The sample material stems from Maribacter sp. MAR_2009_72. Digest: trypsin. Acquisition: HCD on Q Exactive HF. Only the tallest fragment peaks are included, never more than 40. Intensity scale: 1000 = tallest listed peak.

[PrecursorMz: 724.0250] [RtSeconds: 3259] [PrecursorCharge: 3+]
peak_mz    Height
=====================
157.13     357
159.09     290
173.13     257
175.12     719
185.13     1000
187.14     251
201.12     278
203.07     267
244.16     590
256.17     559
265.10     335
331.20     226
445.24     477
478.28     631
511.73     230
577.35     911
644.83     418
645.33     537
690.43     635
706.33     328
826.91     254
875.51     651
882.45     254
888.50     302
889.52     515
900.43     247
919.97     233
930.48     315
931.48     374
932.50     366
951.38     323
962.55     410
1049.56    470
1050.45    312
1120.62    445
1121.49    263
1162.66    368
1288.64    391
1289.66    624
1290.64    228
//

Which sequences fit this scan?
1. SDEYDRQGVASSGQIVFGVR, 99%

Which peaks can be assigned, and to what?
175.12 (y1); 203.07 (b2); 331.20 (y3); 478.28 (y4); 577.35 (y5); 690.43 (y6); 875.51 (y8); 919.97 (y17(2+)); 951.38 (b8); 962.55 (y9); 1049.56 (y10); 1050.45 (b9); 1120.62 (y11); 1121.49 (b10)